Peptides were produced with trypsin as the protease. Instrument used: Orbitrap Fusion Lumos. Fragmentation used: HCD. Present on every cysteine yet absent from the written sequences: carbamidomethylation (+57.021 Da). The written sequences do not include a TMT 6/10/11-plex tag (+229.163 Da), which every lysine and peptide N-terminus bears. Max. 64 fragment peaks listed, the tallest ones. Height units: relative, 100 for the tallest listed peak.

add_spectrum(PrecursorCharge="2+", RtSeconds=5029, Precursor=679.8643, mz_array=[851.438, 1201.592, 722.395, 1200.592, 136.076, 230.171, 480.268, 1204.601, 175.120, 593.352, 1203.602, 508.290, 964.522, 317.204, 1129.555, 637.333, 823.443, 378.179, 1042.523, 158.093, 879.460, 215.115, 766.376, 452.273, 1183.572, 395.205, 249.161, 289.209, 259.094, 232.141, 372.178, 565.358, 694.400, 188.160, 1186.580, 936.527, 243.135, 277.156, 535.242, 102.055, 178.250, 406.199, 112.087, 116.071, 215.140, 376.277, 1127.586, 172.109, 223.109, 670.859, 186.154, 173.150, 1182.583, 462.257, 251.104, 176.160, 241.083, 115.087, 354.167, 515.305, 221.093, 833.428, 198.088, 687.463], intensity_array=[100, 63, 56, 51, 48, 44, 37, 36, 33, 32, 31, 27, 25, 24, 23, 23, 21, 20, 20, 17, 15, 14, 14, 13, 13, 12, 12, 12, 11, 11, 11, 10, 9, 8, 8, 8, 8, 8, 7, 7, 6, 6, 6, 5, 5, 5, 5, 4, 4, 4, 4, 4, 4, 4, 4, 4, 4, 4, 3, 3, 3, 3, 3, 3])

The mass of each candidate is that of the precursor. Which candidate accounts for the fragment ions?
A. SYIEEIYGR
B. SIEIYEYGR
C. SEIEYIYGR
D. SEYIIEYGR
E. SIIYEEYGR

Answer: A, SYIEEIYGR. Matching the b and y ions to the spectrum gives 15 for A, 7 for B, 9 for C, 9 for D and 7 for E.

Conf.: very high, 99%
Identified fragments: immonium E at 102.055, immonium R-NH3 at 112.087, immonium Y at 136.076, y1-NH3 at 158.093, y1 at 175.120, y2-NH3 at 215.115, int(IE-CO) at 215.140, int(YG) at 221.093, cleaved tag at 230.171, y2 at 232.141, int(EE-H2O) at 241.083, int(IE) at 243.135, int(YI-CO) at 249.161, int(EE) at 259.094, int(YI) at 277.156, a1 at 289.209, b1 at 317.204, int(IEE-H2O) at 354.167, int(IEE) at 372.178, y3-NH3 at 378.179, y3 at 395.205, int(YIE) at 406.199, a2 at 452.273, b2-H2O at 462.257, b2 at 480.268, y4 at 508.290, int(YIEE) at 535.242, a3 at 565.358, b3 at 593.352, y5 at 637.333, p-H2O(2+) at 670.859, a4 at 694.400, b4 at 722.395, y6 at 766.376, a5 at 823.443, b5-H2O at 833.428, b5 at 851.438, y7 at 879.460, a6 at 936.527, b6 at 964.522, y8 at 1042.523, b7 at 1127.586